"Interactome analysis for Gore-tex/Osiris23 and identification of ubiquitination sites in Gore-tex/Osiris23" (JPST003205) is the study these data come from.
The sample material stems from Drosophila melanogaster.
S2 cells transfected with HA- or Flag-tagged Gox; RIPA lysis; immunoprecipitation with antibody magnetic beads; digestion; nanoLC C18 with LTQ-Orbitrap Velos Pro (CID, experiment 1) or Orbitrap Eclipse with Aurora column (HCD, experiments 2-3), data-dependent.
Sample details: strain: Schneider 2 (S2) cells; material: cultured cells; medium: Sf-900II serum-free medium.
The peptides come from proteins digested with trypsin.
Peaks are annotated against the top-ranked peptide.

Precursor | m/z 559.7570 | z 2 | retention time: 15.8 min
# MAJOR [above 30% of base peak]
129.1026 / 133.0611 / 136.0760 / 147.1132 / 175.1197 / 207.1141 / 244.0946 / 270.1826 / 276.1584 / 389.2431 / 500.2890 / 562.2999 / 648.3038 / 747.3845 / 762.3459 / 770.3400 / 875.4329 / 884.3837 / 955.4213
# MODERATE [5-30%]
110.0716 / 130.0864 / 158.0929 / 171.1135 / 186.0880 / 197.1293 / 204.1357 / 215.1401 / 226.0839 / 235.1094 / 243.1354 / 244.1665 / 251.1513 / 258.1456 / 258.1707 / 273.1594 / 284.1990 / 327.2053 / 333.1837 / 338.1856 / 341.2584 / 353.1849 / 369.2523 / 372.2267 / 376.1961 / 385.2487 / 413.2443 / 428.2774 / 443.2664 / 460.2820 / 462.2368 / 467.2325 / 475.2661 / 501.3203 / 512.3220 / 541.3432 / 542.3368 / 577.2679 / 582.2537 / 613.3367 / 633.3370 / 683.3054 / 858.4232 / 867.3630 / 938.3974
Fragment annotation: y1 at 175.1197 | y4 at 462.2368 | y5 at 577.2679 | y6 at 648.3038 | y7 at 762.3459 | y8 at 875.4329 | b2 at 244.0946 | y1-NH3 at 158.0929 | b2-H2O at 226.0839
Ranked matches:
#1 DQLNADESAR: 0.99
Chemical formula: C43H71N15O20; Mass error: -0.5 ppm; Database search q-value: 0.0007; Taxon: Drosophila melanogaster; Neutral mass: 1117.499 Da; Order taken from the database: D1-Q2, E7-A9